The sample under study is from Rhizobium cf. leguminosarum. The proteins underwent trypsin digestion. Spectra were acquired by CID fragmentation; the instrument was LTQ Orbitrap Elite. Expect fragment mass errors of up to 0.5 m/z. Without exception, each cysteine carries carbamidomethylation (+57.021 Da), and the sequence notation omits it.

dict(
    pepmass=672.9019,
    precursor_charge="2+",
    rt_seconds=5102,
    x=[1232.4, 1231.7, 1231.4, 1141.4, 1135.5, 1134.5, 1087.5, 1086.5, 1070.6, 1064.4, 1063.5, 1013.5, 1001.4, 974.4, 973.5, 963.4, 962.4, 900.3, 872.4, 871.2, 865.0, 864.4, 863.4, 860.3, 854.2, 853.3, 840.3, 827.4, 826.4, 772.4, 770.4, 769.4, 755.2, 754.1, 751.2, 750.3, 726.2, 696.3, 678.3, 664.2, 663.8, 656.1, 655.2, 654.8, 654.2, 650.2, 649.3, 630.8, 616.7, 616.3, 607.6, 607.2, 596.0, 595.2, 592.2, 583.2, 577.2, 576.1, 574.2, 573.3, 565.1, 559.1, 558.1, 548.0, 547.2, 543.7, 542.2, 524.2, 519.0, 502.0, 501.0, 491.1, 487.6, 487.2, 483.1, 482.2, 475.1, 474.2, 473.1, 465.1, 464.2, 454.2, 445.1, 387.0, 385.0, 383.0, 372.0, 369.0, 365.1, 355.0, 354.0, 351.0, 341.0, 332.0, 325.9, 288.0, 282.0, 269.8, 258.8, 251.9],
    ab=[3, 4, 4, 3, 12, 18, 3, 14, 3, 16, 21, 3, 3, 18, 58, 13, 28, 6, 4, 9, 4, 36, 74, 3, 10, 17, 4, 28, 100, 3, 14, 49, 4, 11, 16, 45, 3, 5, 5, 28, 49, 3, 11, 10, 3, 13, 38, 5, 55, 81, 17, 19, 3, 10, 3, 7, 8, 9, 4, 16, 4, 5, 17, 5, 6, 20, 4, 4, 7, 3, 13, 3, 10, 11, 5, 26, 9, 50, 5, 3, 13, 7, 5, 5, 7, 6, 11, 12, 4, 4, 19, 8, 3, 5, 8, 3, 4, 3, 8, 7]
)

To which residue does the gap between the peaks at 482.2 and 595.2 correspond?
Subtraction gives 113.0, which matches the residue mass of leucine or isoleucine (L/I) (113.1).

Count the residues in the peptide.
14 residues long.

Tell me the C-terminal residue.
Lysine [K].

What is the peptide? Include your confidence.
IPATVITGFLGAGK (prob. 90%)

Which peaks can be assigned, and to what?
332.0 -> y4 | 445.1 -> y5 | 592.2 -> y6 | 649.3 -> y7 | 750.3 -> y8 | 863.4 -> y9 | 962.4 -> y10 | 1063.5 -> y11 | 1134.5 -> y12 | 1231.7 -> y13 | 616.3 -> y13++ | 282.0 -> b3 | 482.2 -> b5 | 595.2 -> b6 | 696.3 -> b7 | 1013.5 -> b10 | 1070.6 -> b11 | 365.1 -> b4-H2O | 464.2 -> b5-H2O | 678.3 -> b7-H2O | 454.2 -> a5 | 663.8 -> parent-H2O++ | 465.1 -> b5-H2O 13C | 483.1 -> b5 13C | 596.0 -> b6 13C | 650.2 -> y7 13C | 751.2 -> y8 13C | 864.4 -> y9 13C | 963.4 -> y10 13C | 1064.4 -> y11 13C | 1135.5 -> y12 13C